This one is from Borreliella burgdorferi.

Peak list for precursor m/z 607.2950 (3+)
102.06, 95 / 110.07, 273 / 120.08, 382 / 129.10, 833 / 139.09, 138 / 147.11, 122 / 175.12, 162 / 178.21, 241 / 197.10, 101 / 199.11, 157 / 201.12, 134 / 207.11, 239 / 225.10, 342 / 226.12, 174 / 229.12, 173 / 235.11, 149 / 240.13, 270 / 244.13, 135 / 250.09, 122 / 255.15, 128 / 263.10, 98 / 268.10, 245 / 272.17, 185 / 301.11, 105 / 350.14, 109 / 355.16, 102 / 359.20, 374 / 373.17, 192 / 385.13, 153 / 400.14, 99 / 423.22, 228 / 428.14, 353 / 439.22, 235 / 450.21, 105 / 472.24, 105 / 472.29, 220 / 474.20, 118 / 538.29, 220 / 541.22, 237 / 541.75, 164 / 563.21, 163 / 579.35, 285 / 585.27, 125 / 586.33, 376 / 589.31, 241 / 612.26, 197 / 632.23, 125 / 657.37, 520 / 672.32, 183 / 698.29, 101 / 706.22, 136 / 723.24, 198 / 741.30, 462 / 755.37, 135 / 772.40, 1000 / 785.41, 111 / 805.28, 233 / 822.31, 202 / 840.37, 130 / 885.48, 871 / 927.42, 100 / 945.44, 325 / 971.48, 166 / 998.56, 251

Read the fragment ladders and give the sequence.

The precursor at m/z 607.2950 with charge 3+ has a neutral mass of 1818.863 Da.

Starting from water plus a proton (19.018), the y series reads from the C-terminus:
y1 175.12: +156.10 = R
y2 272.17: +97.05 = P
y3 359.20: +87.03 = S
y4 472.29: +113.09 = L/I
y5 586.33: +114.04 = N
y6 657.37: +71.04 = A
y7 772.40: +115.03 = D
y8 885.48: +113.08 = L/I
y9 998.56: +113.08 = L/I
Mass difference, last y ion to MH+: 821.31 = an unresolved gap

The b-ion series, read from the N-terminus, with a start of 1.007 (one proton):
b2 263.10: +262.09 = a mass that would fit D + F, or M + M
b 563.21: +300.11 = a mass that would fit H + Y, or N + W
b 723.24: +160.03 = C(+57.02)
b 822.31: +99.07 = V

Reading, N- to C-terminus: (262.09 Da)(300.11 Da)C[Carbamidomethyl]VLLDANLSPR (unresolved stretches are given as masses). Read L as L or I.

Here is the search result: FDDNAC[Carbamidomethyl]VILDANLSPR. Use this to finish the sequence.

- FD: calculated 262.095, observed 262.09
- DNA: calculated 300.107, observed 300.11
The peptide's calculated mass is 1818.857 Da.

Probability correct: 99%
Peak annotations: 120.08: immonium F | 175.12: y_1 | 201.12: int(LS) | 229.12: int(LD) | 235.11: a_2 | 255.15: y_2-17 | 263.10: b_2 | 272.17: y_2 | 301.11: int(DNA) | 350.14: a_3 | 359.20: y_3 | 472.29: y_4 | 563.21: b_5 | 586.33: y_5 | 657.37: y_6 | 706.22: b_6-17 | 723.24: b_6 | 755.37: y_7-17 | 772.40: y_7 | 805.28: b_7-17 | 822.31: b_7 | 885.48: y_8 | 998.56: y_9